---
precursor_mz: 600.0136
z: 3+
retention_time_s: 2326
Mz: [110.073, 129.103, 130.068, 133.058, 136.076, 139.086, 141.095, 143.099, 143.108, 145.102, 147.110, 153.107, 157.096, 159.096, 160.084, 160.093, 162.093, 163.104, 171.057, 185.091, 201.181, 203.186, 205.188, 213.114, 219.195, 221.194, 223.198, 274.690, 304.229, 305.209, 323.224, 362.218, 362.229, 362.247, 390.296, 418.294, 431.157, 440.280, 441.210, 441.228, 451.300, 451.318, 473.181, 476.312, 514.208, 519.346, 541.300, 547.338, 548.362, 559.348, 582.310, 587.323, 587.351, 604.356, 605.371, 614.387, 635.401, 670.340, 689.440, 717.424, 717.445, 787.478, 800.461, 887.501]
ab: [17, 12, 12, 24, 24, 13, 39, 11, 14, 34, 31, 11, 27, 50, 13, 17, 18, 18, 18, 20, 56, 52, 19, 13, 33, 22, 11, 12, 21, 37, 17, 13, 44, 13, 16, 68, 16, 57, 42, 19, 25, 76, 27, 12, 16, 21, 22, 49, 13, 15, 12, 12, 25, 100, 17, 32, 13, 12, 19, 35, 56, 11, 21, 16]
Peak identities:
m/z 136.076: Imm-Y
m/z 390.296: a1
m/z 418.294: b1
m/z 451.318: y1
m/z 519.346: a2
m/z 541.300: y6(2+)
m/z 547.338: b2
m/z 604.356: b3
m/z 614.387: y2
m/z 717.445: b4
m/z 800.461: y3
m/z 887.501: y4
Peptide call: [iTRAQ8plex]-IEGLPPSWYK[iTRAQ8plex] (prob. 0.99)
Modified residues: an iTRAQ 8-plex tag on the N-terminus and an iTRAQ 8-plex tag on K10 | Share of listed intensity explained: 30% | Bonds covered: 8 of 9 | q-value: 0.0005 | Source protein: Polyglutamine-binding protein 1 (Pqbp1, Q91VJ5) | Position in protein: 45-54 | Stretches of unproven order: none

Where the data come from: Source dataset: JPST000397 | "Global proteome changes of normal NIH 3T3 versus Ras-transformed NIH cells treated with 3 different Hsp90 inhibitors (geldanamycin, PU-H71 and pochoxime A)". The biological material was derived from Mus musculus. enzyme=trypsin. Instrument for these spectra: TripleTOF 5600.